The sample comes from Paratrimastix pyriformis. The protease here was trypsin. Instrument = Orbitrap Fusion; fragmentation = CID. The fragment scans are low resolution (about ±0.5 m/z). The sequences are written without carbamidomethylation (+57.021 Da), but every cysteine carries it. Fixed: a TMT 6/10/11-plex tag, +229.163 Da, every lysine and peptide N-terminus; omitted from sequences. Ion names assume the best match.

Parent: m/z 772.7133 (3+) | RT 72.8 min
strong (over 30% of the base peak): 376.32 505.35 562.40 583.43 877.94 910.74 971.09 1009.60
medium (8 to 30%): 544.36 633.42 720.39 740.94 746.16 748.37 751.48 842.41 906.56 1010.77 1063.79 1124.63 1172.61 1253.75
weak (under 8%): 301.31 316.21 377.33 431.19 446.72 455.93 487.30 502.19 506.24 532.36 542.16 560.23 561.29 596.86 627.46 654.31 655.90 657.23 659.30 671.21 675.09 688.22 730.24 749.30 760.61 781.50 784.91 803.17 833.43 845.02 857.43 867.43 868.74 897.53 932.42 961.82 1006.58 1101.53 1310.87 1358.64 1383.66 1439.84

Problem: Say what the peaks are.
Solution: b1 at 301.31 | y1 at 376.32 | y1 iso1 at 377.33 | y2-H2O at 487.30 | y2 at 505.35 | y2 iso1 at 506.24 | y8²⁺ at 532.36 | y3-H2O at 544.36 | y3 at 562.40 | b4 at 583.43 | y9²⁺ at 596.86 | b10²⁺ at 627.46 | y4 at 633.42 | y10²⁺ at 654.31 | b11²⁺ at 655.90 | b12²⁺ at 720.39 | y5 at 748.37 | y5 iso1 at 749.30 | b6 at 781.50 | b13²⁺ at 784.91 | b14-H2O²⁺ at 833.43 | b14²⁺ at 842.41 | y14²⁺ at 867.43 | b15²⁺ at 877.94 | b16-H2O²⁺ at 897.53 | b16²⁺ at 906.56 | b7 at 910.74 | b17²⁺ at 971.09 | y7 at 1006.58 | b8 at 1009.60 | b8 iso1 at 1010.77 | b9 at 1124.63 | b10 at 1253.75 | b12 at 1439.84

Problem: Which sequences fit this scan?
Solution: AGPQPTEVDEGEEDAGEK (99%)

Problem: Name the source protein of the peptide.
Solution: tRNA threonylcarbamoyladenosine dehydratase 2 (PAPYR_2834, A0ABQ8UP67), residues 231 to 248.

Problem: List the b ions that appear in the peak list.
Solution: b1, b4, b6, b7, b8, b9, b10, b11, b12, b13, b14, b15, b16 and b17.